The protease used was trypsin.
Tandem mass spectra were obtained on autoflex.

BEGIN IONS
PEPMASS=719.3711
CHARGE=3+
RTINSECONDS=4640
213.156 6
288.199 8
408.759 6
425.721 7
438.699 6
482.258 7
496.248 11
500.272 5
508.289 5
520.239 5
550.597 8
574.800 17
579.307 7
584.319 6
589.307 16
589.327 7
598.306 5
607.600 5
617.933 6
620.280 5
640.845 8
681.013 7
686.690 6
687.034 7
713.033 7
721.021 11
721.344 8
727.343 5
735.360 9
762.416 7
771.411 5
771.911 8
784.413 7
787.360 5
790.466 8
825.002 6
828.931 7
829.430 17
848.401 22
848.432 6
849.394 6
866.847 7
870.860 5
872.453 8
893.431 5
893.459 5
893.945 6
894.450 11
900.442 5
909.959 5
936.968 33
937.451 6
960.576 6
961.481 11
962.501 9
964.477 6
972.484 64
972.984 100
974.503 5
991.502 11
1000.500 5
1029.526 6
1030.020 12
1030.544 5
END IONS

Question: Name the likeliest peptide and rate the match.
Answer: VLASEDDRLPVIQMWDLR
Est. probability: 99%

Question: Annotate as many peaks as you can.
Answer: [(288.199, "y2 +LR"), (589.307, "y4 +WD"), (848.401, "y6 +QM"), (961.481, "y7 +I"), (579.307, "y9++ +PV"), (771.411, "y12++ +DRL"), (828.931, "y13++ +D"), (893.459, "y14++ +E"), (936.968, "y15++ +S"), (972.484, "y16++ +A"), (213.156, "b2 +VL"), (500.272, "b5 +ASE"), (784.413, "b14++"), (991.502, "b17++ +WDL"), (762.416, "y12-H2O++"), (482.258, "b5-H2O"), (771.911, "y12++ isotope"), (972.984, "y16++ isotope")]

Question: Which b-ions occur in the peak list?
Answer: b2, b5, b14 and b17.